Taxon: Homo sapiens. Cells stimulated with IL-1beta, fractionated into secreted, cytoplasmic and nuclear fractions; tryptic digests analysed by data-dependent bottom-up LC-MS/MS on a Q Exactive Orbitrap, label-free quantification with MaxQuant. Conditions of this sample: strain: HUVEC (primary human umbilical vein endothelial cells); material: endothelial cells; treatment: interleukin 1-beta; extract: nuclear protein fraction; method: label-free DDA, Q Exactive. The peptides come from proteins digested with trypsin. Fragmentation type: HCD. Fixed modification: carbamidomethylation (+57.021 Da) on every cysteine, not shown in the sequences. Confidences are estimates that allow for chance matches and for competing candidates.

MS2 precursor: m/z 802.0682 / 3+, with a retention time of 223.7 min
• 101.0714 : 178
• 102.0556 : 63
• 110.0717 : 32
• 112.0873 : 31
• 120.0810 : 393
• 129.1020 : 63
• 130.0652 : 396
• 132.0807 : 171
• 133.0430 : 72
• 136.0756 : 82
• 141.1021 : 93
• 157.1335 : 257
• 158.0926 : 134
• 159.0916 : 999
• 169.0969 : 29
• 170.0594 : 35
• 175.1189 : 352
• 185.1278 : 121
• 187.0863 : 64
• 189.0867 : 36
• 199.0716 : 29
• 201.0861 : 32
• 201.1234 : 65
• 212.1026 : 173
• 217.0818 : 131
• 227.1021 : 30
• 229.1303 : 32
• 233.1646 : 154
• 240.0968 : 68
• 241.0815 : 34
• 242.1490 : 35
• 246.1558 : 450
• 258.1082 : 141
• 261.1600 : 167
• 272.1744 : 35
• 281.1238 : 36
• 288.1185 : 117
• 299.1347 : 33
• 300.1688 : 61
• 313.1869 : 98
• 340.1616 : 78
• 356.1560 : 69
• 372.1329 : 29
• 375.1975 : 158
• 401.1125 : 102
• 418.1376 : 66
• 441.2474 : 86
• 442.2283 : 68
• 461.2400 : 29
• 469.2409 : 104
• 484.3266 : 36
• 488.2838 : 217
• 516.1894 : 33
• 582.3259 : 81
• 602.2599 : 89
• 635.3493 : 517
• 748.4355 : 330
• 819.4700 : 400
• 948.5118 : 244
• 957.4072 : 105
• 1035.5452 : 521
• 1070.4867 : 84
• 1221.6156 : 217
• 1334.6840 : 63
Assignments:
| m/z | ion |
|---|---|
| 175.1189 | y(1) +R |
| 246.1558 | y(2) +A |
| 375.1975 | y(3) +E |
| 488.2838 | y(4) +L |
| 635.3493 | y(5) +F |
| 748.4355 | y(6) +I |
| 819.4700 | y(7) +A |
| 948.5118 | y(8) +E |
| 1035.5452 | y(9) +S |
| 1221.6156 | y(10) +W |
| 185.1278 | b(2) +AL |
| 313.1869 | b(3) +Q |
| 442.2283 | b(4) +E |
| 602.2599 | b(5) +C |
| 957.4072 | b(9) |
| 1070.4867 | b(10) +I |
| 158.0926 | y(1)-NH3 |
| 229.1303 | y(2)-NH3 |
| 157.1335 | a(2) |
| 189.0867 | internal-SE-CO |
| 199.0716 | internal-SE-H2O |
| 201.0861 | internal-EA |
| 212.1026 | internal-PN |
| 217.0818 | internal-SE |
| 233.1646 | internal-IF-CO |
| 240.0968 | internal-QE-H2O |
| 242.1490 | internal-LQ |
| 258.1082 | internal-QE |
| 261.1600 | internal-IF |
| 272.1744 | internal-LW-CO |
| 281.1238 | internal-PNS-H2O |
| 288.1185 | internal-SEA |
| 299.1347 | internal-PNS |
| 300.1688 | internal-LW |
| 356.1560 | internal-PNSG |
| 372.1329 | internal-CPN |
| 418.1376 | internal-QEC |
| 461.2400 | internal-EAIF |
| 469.2409 | internal-PNSGI |
| 582.3259 | internal-PNSGIL |
| 101.0714 | immonium Q |
| 102.0556 | immonium E |
| 112.0873 | immonium R-NH3 |
| 120.0810 | immonium F |
| 133.0430 | immonium C(cam) |
| 159.0916 | immonium W |
Putative peptide: ALQECPNSGILWSEAIFLEAR
Match confidence: very strong
Calculated monoisotopic mass: 2403.1893 Da
Mass error: -2.7 ppm
Intensity explained: 84%
Bond coverage: 16 of 20
Source protein: Pre-mRNA-processing factor 6 (PRPF6, O94906)
Position in protein: 803-823
Measured neutral mass: 2403.183 Da